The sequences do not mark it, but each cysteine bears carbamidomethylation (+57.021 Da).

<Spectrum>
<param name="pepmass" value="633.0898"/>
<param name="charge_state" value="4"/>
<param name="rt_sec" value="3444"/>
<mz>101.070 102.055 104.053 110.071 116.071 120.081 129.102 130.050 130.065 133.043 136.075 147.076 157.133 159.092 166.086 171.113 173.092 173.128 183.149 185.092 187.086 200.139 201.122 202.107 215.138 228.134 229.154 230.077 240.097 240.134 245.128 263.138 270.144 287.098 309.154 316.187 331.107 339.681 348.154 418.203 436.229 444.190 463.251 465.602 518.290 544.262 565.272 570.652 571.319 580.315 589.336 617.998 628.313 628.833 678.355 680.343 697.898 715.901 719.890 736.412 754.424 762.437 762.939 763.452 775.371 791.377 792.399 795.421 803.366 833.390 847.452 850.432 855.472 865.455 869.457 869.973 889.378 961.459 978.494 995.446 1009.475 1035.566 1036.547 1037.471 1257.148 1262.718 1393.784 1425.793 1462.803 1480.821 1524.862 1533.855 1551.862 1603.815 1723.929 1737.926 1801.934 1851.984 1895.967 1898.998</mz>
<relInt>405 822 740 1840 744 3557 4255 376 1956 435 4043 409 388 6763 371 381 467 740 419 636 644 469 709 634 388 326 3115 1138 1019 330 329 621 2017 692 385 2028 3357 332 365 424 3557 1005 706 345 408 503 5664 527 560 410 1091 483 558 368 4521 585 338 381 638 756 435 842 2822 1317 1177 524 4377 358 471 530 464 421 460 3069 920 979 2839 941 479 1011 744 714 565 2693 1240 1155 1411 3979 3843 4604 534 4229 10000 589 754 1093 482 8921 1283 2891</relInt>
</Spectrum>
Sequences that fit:
* (ac)-AAYKLVLIRHGESAWNLENRF [very strong, 99%]
Modifications: acetylation on the N-terminus | Chemical formula: C116H177N33O31 | Intensity explained: 51% | Protein match: Phosphoglycerate mutase 1 (Pgam1, Q9DBJ1) | Protein positions: 2-22 | Species: Mus musculus | Stretches of unproven order: A1-A2, K4-L5, V6-E12, N19-R20
Fragment annotation:
- y(1)+, 166.086
- y(3)+, 436.229
- y(4)+, 565.272
- y(5)+, 678.355
- y(5)++, 339.681
- y(6)+, 792.399
- b(2)+, 185.092
- b(3)+, 348.154
- b(5)+, 589.336
- b(12)+, 1393.784
- b(13)+, 1480.821
- b(14)+, 1551.862
- b(15)+, 1737.926
- b(16)+, 1851.984
- b(16)+++, 617.998
- y(6)-NH3+, 775.371
- y(7)-NH3+, 961.459
- b(5)-H2O+, 571.319
- b(13)-H2O+, 1462.803
- b(14)-H2O+, 1533.855
- prec-NH3++++, 628.833
- internal NL-CO, 200.139
- internal NL, 228.134
- E immonium, 102.055
- H immonium, 110.071
- F immonium, 120.081
- Y immonium, 136.075
- W immonium, 159.092

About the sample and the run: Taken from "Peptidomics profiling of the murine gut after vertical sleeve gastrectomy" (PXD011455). Sample source (organism): Mus musculus. The peptides went into the measurement without being digested by a protease. The peptides were measured on Q Exactive.